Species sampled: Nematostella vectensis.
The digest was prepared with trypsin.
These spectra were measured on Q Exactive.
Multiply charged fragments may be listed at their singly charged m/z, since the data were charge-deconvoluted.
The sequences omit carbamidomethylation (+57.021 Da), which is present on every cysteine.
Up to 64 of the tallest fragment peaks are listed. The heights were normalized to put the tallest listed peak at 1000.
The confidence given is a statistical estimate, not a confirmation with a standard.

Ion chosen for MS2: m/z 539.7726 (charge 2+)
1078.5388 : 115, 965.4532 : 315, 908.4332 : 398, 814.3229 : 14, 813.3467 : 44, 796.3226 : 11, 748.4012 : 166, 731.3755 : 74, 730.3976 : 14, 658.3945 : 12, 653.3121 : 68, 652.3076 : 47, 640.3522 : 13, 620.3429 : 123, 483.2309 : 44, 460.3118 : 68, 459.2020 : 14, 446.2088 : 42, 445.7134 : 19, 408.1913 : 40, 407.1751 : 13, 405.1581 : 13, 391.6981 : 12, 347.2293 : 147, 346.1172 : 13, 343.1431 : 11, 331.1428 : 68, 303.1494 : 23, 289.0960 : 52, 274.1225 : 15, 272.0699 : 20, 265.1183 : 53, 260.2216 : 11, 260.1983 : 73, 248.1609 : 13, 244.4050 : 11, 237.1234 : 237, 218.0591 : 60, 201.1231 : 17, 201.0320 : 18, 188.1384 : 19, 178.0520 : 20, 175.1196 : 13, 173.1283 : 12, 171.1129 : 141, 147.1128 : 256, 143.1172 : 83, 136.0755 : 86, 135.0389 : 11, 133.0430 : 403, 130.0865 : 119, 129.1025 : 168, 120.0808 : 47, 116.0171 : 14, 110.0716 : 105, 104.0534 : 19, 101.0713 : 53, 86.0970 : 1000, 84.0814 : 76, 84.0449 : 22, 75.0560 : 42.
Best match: LGCQCLSIK
Match probability: 0.99
Mods: only the fixed ones | Neutral mass: 1077.531 Da | Termini: one end was not made by the enzyme | Stretches of unproven order: none
Identified fragments: 84.0449 Imm-Q-NH3, 84.0814 Imm-K-NH3, 86.0970 Imm-L/I, 101.0713 Imm-Q, 129.1025 y1-H2O, 130.0865 y1-NH3, 133.0430 Imm-C(cam), 143.1172 a2, 147.1128 y1, 171.1129 b2, 173.1283 int. LS-CO, 201.1231 int. LS, 218.0591 int. GC, 260.1983 y2, 274.1225 int. CL, 289.0960 int. CQ, 303.1494 a3, 331.1428 b3, 346.1172 int. GCQ, 347.2293 y3, 445.7134 y7-H2O^2, 446.2088 y7-NH3^2, 459.2020 b4, 460.3118 y4, 483.2309 y8^2, 620.3429 y5, 730.3976 y6-H2O, 731.3755 y6-NH3, 748.4012 y6, 908.4332 y7, 965.4532 y8, 1078.5388 precursor